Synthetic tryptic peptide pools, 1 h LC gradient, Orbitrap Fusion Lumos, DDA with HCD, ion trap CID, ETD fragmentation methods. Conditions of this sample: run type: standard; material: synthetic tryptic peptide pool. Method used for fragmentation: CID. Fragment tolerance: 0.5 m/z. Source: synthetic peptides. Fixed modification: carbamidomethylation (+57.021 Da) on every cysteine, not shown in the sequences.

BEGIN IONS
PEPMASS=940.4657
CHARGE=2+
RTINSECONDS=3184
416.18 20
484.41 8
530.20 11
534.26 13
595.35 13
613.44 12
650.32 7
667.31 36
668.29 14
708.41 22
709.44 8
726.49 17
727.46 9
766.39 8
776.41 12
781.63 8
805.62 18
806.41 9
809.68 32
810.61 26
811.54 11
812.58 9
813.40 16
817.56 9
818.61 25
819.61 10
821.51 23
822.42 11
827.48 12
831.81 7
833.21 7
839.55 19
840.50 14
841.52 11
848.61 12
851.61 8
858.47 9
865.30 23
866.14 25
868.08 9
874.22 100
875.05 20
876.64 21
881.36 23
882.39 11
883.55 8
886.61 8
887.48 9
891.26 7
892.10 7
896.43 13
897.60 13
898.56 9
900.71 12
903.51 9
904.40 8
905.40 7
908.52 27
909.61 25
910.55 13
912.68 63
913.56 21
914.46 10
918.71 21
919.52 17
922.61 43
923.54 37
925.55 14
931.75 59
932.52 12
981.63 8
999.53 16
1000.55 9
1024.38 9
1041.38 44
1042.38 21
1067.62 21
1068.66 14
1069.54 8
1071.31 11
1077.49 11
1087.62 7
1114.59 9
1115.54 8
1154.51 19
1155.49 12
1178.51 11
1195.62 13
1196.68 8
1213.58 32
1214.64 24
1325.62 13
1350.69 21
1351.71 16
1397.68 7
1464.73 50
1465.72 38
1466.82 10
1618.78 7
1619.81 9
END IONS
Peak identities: {"416.18": "y4", "530.20": "y5 +N", "667.31": "y6 +H", "766.39": "y7 +V", "881.36": "y8 +D", "1041.38": "y9 +C", "1154.51": "y10 +I", "484.41": "b5", "613.44": "b6 +E", "726.49": "b7 +L", "839.55": "b8 +I", "999.53": "b9 +C", "1114.59": "b10 +D", "1213.58": "b11 +V", "1350.69": "b12 +H", "1464.73": "b13 +N", "1618.78": "b15 +PG", "874.22": "b16²⁺ +Q", "650.32": "y6-NH3", "1024.38": "y9-NH3", "595.35": "b6-H2O", "708.41": "b7-H2O", "821.51": "b8-H2O", "981.63": "b9-H2O", "1195.62": "b11-H2O", "931.75": "precursor-H2O²⁺", "668.29": "y6 13C", "709.44": "b7-H2O 13C", "727.46": "b7 13C", "822.42": "b8-H2O 13C", "882.39": "y8 13C", "1000.55": "b9 13C", "1042.38": "y9 13C", "1115.54": "b10 13C", "1155.49": "y10 13C", "1196.68": "b11-H2O 13C", "1214.64": "b11 13C", "1351.71": "b12 13C", "1465.72": "b13 13C", "1619.81": "b15 13C"}
Top candidate: SIAVLELICDVHNPGQD 0.99
Modified residues: only the fixed ones
Molecular formula: C80H130N22O28S
Theoretical neutral mass: 1878.9146 Da
Precursor error: +1.2 ppm
Intensity explained: 47%
Cleavages seen: 11 of 16
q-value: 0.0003
Neutral mass: 1878.917 Da
Order taken from the database: S1-L5, P14-G15